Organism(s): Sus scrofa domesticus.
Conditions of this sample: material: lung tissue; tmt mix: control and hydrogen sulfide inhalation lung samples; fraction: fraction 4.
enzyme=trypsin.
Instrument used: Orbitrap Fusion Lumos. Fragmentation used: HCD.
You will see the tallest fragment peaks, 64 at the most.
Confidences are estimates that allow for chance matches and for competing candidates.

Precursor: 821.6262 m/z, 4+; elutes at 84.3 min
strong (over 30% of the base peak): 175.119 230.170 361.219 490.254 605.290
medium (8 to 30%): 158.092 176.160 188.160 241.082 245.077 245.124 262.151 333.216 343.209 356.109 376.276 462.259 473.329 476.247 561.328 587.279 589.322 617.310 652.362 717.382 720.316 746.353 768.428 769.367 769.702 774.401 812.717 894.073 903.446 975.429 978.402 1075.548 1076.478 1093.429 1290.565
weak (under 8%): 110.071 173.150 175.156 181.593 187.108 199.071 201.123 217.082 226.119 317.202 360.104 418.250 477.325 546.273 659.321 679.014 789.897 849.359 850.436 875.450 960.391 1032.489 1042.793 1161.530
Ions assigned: y1+ (175.119) | y2+ (262.151) | y3+ (361.219) | y4+ (476.247) | y5+ (605.290) | y6+ (720.316) | y7+ (849.359) | y8+ (978.402) | y9+ (1093.429) | b2+ (490.254) | b3+ (589.322) | b4+ (717.382) | b5+ (774.401) | b6+ (903.446) | b7+ (1032.489) | b8+ (1161.530) | b15+++ (769.367) | y1-NH3+ (158.092) | y2-NH3+ (245.124) | y3-H2O+ (343.209) | y5-H2O+ (587.279) | y8-H2O+ (960.391) | a1+ (333.216) | a2+ (462.259) | a3+ (561.328) | a6+ (875.450) | internal VS (187.108) | internal ED-CO (217.082) | internal ED (245.077) | internal DED (360.104) | intact tag (230.170) | b15+++ isotope (769.702)
Candidates, best first:
1. [TMT6plex]-MEVQGEEEK[TMT6plex]REEEEDEEDEDVSR: 99%
Chemical formula: C126[13C]8H213N33[15N]2O58S
Bond coverage: 16 of 22